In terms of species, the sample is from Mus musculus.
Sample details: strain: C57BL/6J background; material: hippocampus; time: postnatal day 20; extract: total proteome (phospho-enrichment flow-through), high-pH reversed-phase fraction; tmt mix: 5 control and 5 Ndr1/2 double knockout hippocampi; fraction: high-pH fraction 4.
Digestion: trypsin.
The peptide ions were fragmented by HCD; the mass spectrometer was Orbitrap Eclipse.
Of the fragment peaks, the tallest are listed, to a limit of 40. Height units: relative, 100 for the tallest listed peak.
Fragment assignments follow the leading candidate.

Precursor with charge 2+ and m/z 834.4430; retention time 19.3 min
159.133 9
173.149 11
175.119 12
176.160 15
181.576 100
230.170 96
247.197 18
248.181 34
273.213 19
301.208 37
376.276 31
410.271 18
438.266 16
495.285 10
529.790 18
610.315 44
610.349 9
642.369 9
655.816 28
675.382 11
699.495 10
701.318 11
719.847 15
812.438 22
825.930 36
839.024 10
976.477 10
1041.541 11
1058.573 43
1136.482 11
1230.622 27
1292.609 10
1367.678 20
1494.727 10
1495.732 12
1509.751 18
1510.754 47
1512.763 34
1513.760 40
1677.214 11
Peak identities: 376.276 -> y1 +K[TMT6plex], 1058.573 -> y6, 529.790 -> y6^2, 1230.622 -> y8 +GD, 1367.678 -> y9 +H, 301.208 -> b1 +[TMT6plex]-A, 438.266 -> b2 +H, 495.285 -> b3 +G, 610.315 -> b4 +D, 976.477 -> b7 +TQH, 1292.609 -> b9 +C[Carbamidomethyl]R, 675.382 -> y3-NH3, 812.438 -> y4-NH3, 1041.541 -> y6-NH3, 273.213 -> a1, 410.271 -> a2, 825.930 -> precursor-NH3^2, 230.170 -> cleaved tag
Interpretation: [TMT6plex]-AHGDTQHC[Carbamidomethyl]RK[TMT6plex]
Assignment confidence: 99%
Mods: a TMT 6/10/11-plex tag on the N-terminus, carbamidomethylation on C8 and a TMT 6/10/11-plex tag on K10; Explained intensity: 50%; Bonds covered: 6 of 9; Observed mass: 1666.871 Da